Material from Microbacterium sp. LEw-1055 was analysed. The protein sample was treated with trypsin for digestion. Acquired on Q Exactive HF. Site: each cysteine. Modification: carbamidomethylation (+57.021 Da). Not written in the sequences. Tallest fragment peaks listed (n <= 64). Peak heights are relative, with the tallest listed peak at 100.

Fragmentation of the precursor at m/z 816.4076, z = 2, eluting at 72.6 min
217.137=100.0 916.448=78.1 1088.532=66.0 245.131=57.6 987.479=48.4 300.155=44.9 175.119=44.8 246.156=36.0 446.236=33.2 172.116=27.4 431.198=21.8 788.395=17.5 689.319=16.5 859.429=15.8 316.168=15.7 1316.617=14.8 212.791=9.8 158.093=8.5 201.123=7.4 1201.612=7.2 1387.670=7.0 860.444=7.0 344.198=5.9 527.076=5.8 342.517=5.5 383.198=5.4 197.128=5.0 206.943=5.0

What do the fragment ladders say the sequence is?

The uncharged mass of the precursor at m/z 816.4076 (2+) is 1630.801 Da.

y series, read from the C-terminus, beginning at water plus a proton (19.018):
y1 175.119: +156.101 = R
y2 246.156: +71.037 = A
y4 446.236: +200.080 = perhaps A + E (order unknown)
y6 689.319: +243.083 = perhaps D + Q, or E + N, or G + W (order unknown)
y7 788.395: +99.076 = V
y8 859.429: +71.034 = A
y9 916.448: +57.019 = G
y10 987.479: +71.031 = A
y11 1088.532: +101.053 = T
y12 1201.612: +113.080 = L/I
y14 1387.670: +186.058 = perhaps A + D, or E + G (order unknown)
Intact peptide (MH+) less the final y ion: 244.14 = perhaps F + P, or L/I + M (order unknown)

b series, reading in from the N-terminus, initial value a proton (1.007):
b2 245.131: +244.124 = perhaps F + P, or L/I + M (order unknown)
b3 316.168: +71.037 = A
b4 431.198: +115.030 = D

Reading, N- to C-terminus: (244.124 Da)ADLTAGAV(243.083 Da)(200.080 Da)AR (unresolved stretches are given as masses). Leu and Ile weigh the same, so both are written L.

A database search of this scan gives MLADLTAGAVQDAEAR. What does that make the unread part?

244.124 = ML (calculated 244.125)
243.083 = QD (calculated 243.086)
200.080 = AE (calculated 200.080)
Whole peptide: calculated 1630.798 Da, measured 1630.801.

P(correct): 0.99
Explained peaks: 158.093 = y1-NH3; 175.119 = y1; 217.137 = a2; 245.131 = b2; 246.156 = y2; 300.155 = int LAD; 316.168 = b3; 431.198 = b4; 446.236 = y4; 689.319 = y6; 788.395 = y7; 859.429 = y8; 916.448 = y9; 987.479 = y10; 1088.532 = y11; 1201.612 = y12; 1387.670 = y14